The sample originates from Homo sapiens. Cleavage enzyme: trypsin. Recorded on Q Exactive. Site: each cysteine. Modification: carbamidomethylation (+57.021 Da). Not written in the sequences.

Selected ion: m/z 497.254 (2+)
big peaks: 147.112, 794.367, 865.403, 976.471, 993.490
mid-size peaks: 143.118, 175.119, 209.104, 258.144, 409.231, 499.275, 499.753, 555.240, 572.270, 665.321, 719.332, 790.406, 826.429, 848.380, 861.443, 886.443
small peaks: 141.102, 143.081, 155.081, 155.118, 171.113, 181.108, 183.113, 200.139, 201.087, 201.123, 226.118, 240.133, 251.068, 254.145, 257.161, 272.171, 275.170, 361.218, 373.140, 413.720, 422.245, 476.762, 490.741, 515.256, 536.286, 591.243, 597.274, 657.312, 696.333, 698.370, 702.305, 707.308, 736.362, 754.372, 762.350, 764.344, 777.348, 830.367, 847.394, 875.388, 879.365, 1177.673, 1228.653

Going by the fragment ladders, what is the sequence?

A neutral mass of 992.493 Da follows from the precursor at m/z 497.254 with charge 2+.

The y series goes from the C-terminus, and its starting value is water plus a proton (19.018):
y1 147.112: +128.094 = K
y2 275.170: +128.058 = Q
y3 422.245: +147.075 = F
y4 536.286: +114.041 = N
y5 665.321: +129.035 = E
y6 794.367: +129.046 = E
y7 865.403: +71.036 = A
From the last y ion up to MH+: 128.10 = K

For the b series, read from the N-terminus and start from a proton (1.007):
b2 200.139: +199.132 = a gap that may be A + K (this step gives no order)
b ion 572.270: +372.131 = a gap, left open
b ion 719.332: +147.062 = F
b ion 847.394: +128.062 = Q
From the final b ion to the full peptide (MH+, water subtracted): 128.10 = K

The peptide in the match is KAEENFQK, at 992.493 Da by calculation.

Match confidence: high, 99%
Labelled peaks: 865.40 y7+, 794.37 y6+, 147.11 y1+, 719.33 b6+, 848.38 y7-NH3+, 555.24 b5-NH3+, 665.32 y5+, 258.14 y2-NH3+, 572.27 b5+, 422.25 y3+, 702.31 b6-NH3+, 536.29 y4+, 183.11 b2-NH3+, 275.17 y2+, 777.35 y6-NH3+, 847.39 b7+, 257.16 y2-H2O+, 200.14 b2+, 830.37 b7-NH3+